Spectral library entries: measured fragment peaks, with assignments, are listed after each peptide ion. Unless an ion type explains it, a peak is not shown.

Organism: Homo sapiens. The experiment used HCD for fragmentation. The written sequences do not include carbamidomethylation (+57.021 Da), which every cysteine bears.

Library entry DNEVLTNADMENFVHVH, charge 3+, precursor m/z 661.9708
110.072 22 imm H
120.082 34 imm F
156.078 37 y1
186.089 14 internal NA
202.083 14 a2
212.068 21 b2-H2O
213.052 33 b2-NH3
216.099 24 internal TN
230.078 100 b2
237.136 28 y2-H2O
255.146 22 y2
287.136 13 internal TNA
342.094 39 b3-NH3
359.121 91 b3
392.206 50 y3
402.162 12 internal TNAD
441.163 16 b4-NH3
458.191 15 b4
491.276 25 y4
638.346 16 y5
707.314 15 y12++
752.387 32 y6
763.856 12 y13++
881.433 34 y7
1012.472 28 y8
1127.498 33 y9
1198.532 19 y10
1312.581 12 y11
Match probability: 99%